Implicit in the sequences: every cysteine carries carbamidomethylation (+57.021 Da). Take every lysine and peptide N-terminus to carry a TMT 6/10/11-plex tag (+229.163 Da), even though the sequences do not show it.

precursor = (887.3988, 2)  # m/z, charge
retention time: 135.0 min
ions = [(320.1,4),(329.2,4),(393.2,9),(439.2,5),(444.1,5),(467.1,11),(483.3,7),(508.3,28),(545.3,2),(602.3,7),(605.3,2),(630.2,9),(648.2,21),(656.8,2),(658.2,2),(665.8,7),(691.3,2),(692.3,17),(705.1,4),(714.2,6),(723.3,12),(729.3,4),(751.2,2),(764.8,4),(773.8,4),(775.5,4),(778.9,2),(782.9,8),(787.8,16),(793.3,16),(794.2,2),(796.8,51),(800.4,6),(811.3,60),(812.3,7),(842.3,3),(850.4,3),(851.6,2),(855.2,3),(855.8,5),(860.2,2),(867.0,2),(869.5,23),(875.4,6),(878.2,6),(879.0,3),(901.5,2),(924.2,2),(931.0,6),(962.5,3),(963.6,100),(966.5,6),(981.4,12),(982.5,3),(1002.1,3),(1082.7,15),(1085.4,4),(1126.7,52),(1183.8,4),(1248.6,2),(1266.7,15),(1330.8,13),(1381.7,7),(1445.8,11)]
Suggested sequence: YDPSTGIYGM[Oxidation]DFY
ID confidence: 0.99
Formula: C79[13C]4H113N14[15N]O26S
Calculated mass: 1772.7806 Da
Precursor mass error: +1.4 ppm
Matched intensity: 62%
Protein: 60S ribosomal protein L11 (PAPYR_9402, A0ABQ8UFL0)
Position in protein: 159-171
Observed mass: 1772.783 Da
Specificity: one end was not made by the enzyme
Order taken from the database: F12-Y13
Assignments:
329.2  y2
444.1  y3
648.2  y5
811.3  y6
981.4  y8
1082.7  y9
1266.7  y11
1381.7  y12
393.2  b1
508.3  b2
605.3  b3
692.3  b4
850.4  b6
963.6  b7
1126.7  b8
1183.8  b9
1330.8  b10
1445.8  b11
630.2  y5-H2O
1248.6  y11-H2O
775.5  b5-H2O
793.3  b5 or y6-H2O
812.3  y6 isotope
982.5  y8 isotope

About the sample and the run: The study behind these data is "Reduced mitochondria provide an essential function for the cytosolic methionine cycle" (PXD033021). Sample source (organism): Paratrimastix pyriformis. The sample: material: cells; tmt channels: differential centrifugation subcellular fractions (LOPIT). Digest: trypsin. Instrument used: Orbitrap Fusion. Fragmentation used: CID. Fragment m/z values are accurate only to about 0.5.